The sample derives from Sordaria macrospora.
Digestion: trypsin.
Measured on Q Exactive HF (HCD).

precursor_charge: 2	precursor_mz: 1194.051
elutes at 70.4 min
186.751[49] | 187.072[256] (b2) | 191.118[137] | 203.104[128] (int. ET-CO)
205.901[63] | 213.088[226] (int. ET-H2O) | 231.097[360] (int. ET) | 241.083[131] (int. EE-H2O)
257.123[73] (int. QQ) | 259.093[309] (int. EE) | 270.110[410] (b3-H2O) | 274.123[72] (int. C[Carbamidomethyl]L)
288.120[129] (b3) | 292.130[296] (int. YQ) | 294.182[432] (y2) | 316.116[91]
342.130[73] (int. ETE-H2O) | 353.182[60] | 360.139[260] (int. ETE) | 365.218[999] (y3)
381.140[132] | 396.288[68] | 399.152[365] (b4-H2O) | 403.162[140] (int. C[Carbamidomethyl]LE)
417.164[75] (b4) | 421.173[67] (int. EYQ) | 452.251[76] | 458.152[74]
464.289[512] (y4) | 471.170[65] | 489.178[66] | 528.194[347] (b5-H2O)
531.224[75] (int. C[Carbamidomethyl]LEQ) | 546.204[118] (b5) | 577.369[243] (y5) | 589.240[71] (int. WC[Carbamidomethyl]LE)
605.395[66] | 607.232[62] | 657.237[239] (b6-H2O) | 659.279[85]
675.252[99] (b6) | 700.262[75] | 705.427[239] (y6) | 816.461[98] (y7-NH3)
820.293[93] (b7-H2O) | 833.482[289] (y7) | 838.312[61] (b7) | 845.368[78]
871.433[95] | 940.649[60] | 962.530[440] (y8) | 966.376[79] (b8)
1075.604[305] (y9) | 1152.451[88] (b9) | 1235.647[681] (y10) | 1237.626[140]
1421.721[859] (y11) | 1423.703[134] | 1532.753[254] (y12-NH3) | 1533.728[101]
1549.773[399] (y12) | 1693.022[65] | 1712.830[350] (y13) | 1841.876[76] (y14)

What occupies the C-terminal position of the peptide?
Lysine, written K.

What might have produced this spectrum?
1. GETEEEYQWC[Carbamidomethyl]LEQQLVAFK (confidence 99%)